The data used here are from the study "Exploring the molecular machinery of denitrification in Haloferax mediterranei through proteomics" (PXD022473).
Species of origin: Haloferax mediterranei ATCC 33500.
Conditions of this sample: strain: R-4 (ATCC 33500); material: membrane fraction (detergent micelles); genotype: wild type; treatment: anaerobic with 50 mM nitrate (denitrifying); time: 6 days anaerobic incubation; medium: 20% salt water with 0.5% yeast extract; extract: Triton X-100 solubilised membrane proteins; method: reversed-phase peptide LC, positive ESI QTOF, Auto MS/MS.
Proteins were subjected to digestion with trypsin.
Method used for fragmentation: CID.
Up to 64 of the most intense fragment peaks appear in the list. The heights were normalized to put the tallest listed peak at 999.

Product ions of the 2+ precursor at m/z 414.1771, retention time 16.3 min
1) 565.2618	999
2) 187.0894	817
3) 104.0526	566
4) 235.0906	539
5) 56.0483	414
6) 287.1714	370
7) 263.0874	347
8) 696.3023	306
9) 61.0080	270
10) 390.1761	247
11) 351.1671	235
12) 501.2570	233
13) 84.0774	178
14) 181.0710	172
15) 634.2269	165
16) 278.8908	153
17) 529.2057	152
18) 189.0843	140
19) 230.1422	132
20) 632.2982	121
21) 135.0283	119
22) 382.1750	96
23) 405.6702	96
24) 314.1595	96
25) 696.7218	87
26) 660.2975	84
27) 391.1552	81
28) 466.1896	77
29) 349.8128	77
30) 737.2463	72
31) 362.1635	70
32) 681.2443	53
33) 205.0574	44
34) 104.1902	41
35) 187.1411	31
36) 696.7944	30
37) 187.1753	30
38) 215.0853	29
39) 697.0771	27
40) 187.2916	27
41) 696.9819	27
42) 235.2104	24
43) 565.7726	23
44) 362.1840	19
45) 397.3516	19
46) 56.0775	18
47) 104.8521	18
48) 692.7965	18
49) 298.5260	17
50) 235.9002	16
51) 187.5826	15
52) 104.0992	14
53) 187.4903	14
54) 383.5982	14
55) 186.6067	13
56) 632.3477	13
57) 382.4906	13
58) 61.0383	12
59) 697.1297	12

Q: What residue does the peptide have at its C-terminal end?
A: Lysine [K].

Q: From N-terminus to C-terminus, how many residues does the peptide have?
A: 7 amino acid residues.

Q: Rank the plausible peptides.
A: MMVDGM(+15.99)K
Estimated probability: 99%

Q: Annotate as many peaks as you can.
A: [(565.2618, "y_5"), (104.0526, "immonium M"), (235.0906, "a_2"), (287.1714, "y_3-CH4SO"), (263.0874, "b_2"), (696.3023, "y_6"), (351.1671, "y_3"), (382.1750, "precursor-CH4SO^2"), (466.1896, "y_4"), (681.2443, "b_6")]

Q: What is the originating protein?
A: PHA granule-associated protein PhaP (phaP, I3R9Z2), residues 39 to 45.